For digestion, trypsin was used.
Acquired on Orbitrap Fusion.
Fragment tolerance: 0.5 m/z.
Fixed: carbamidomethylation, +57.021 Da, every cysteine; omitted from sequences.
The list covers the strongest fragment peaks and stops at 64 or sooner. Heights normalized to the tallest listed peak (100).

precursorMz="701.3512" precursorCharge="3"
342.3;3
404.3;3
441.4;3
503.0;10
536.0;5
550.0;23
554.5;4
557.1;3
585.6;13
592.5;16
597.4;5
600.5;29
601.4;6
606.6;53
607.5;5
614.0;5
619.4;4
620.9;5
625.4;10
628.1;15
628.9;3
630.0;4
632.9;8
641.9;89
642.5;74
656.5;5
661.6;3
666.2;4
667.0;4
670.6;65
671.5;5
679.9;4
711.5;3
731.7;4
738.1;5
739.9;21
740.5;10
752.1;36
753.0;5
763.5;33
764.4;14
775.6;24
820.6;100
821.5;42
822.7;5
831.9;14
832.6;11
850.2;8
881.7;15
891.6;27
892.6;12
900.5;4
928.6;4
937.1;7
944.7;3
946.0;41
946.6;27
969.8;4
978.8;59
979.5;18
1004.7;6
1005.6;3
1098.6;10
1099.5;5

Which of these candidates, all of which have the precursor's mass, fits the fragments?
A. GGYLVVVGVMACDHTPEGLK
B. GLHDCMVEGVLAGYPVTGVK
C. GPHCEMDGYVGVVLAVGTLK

Option B. Matched b and y ions per candidate: 2 for A, 17 for B and 1 for C.

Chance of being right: 99%
Ion assignments: y4 404.3 | y6 600.5 | y7 763.5 | y8 820.6 | y9 891.6 | y10 1004.7 | y10^2 503.0 | b10 1098.6 | b10^2 550.0 | b11^2 606.6 | b12^2 641.9 | b13^2 670.6 | b14^2 752.1 | b16^2 850.2 | b17^2 900.5 | b19^2 978.8 | y6 13C 601.4 | y7 13C 764.4 | y8 13C 821.5 | y9 13C 892.6 | y10 13C 1005.6 | b10 13C 1099.5